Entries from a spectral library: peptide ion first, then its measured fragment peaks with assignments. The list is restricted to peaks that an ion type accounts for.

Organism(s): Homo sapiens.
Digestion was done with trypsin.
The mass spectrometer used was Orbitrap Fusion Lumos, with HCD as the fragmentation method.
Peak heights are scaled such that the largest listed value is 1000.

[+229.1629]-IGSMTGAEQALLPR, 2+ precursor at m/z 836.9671
158.091|76 "y1-NH3"
175.119|227 "y1"
230.170|1000 "cleaved tag"
255.145|266 "y2-NH3"
272.171|269 "y2"
315.260|280 "a1"
343.254|229 "b1"
487.308|162 "b3"
697.438|177 "y6"
719.394|117 "b5"
776.412|157 "b6"
827.965|170 "prec-H2O++"
847.452|253 "b7"
897.515|105 "y8"
954.542|108 "y9"
976.499|331 "b8"
1055.569|112 "y10"
1104.557|153 "b9"
1175.586|255 "b10"
1288.673|153 "b11"
1330.673|683 "y13"
Estimated confidence: 99%

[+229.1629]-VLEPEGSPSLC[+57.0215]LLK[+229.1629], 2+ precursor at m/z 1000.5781
230.170|1000 "cleaved tag"
301.243|196 "a1"
329.238|372 "b1"
376.275|495 "y1"
442.323|297 "b2"
489.360|125 "y2"
571.366|519 "b3"
941.512|88 "b7"
1059.642|183 "y7"
1429.784|156 "y11"
Estimated confidence: 99%

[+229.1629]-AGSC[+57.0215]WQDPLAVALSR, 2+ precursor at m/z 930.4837
158.092|36 "y1-NH3"
159.091|46 "Imm-W"
175.118|159 "y1"
211.143|44 "internal PL"
230.169|500 "cleaved tag"
273.212|35 "a1"
301.207|77 "b1"
375.233|54 "y3"
446.270|78 "y4"
545.342|72 "y5"
605.286|80 "b4"
616.363|39 "y6"
763.369|69 "a5"
791.361|55 "b5"
826.510|1000 "y8"
919.435|80 "b6"
921.478|121 "prec-H2O++"
921.965|70 "prec-NH3++"
941.527|76 "y9"
1034.451|607 "b7"
1244.616|47 "b9"
1315.607|64 "b10"
1559.742|57 "y14"
Estimated confidence: 99%

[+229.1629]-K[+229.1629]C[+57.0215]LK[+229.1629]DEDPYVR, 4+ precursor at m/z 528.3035
136.075|33 "Imm-Y"
158.092|29 "y1-NH3"
175.118|169 "y1"
230.170|138 "cleaved tag"
233.128|24 "internal PY-CO"
257.161|22 "y2-NH3"
261.123|29 "internal PY"
294.217|23 "b1++"
406.606|28 "b4+++"
444.947|200 "b5+++"
487.962|56 "b6+++"
517.281|57 "y4-NH3"
524.049|29 "prec-NH3++++"
526.304|1000 "b7+++"
534.303|779 "y4"
558.656|69 "b8+++"
613.009|77 "b9+++"
646.027|30 "b10+++"
666.910|25 "b5++"
778.372|36 "y6"
788.949|37 "b7++"
Estimated confidence: 99%

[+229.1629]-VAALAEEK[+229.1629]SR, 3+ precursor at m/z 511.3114
175.118|412 "y1"
230.169|1000 "cleaved tag"
301.243|247 "a1"
310.208|329 "y3++"
329.238|346 "b1"
374.729|486 "y4++"
400.275|286 "b2"
471.313|792 "b3"
474.769|105 "y6++"
505.309|420 "prec-H2O+++"
531.308|108 "y7++"
566.829|182 "y8++"
584.397|595 "b4"
602.351|854 "y9++"
635.892|243 "b8++"
655.434|383 "b5"
731.424|104 "y4-NH3"
748.449|123 "y4"
784.478|279 "b6"
860.470|149 "y5-NH3"
877.491|125 "y5"
913.514|159 "b7"
931.508|121 "y6-NH3"
948.534|233 "y6"
1044.589|83 "y7-NH3"
1203.686|174 "y9"
Estimated confidence: 99%